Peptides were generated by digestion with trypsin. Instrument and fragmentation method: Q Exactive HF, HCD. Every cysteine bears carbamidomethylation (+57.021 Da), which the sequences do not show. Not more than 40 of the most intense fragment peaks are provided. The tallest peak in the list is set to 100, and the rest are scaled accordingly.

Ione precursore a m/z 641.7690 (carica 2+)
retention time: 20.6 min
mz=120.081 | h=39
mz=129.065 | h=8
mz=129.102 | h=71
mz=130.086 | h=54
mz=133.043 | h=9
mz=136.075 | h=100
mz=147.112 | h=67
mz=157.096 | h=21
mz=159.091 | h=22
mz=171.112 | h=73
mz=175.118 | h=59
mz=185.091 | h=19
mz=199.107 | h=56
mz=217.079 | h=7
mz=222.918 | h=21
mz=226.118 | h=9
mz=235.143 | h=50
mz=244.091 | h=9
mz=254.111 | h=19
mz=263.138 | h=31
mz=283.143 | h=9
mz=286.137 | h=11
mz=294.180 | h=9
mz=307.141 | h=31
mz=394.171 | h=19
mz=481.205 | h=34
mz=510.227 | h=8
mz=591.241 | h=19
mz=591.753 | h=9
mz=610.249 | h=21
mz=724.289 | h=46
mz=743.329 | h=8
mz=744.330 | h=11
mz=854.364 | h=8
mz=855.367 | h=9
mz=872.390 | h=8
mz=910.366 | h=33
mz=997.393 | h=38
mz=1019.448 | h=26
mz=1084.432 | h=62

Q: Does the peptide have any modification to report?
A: Modifications to report: none.

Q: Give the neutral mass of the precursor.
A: Neutral mass: 1281.523 Da; formula: (m/z − 1.00728) × 2.

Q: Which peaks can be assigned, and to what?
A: y1 (147.11), y2 (307.14), y3 (394.17), y4 (481.21), y5 (610.25), y6 (724.29), y7 (910.37), y8 (997.39), y9 (1084.43), y10++ (591.24), b2 (199.11), b3 (286.14), y1-H2O (129.10), y1-NH3 (130.09), a2 (171.11), PS-CO internal (157.10), PS internal (185.09), ES internal (217.08), NE internal (244.09), imm(C(cam)) (133.04), imm(W) (159.09)

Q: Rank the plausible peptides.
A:
#1 TPSSWNESSCK [0.99]

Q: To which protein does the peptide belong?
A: Trinucleotide repeat-containing gene 6B protein (Tnrc6b, Q8BKI2), residues 755 to 765.

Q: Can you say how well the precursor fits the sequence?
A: Taking 641.7721 as the calculated m/z, the error equals -4.8 ppm.

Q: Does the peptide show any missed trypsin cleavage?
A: None were missed.

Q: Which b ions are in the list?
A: b2 and b3.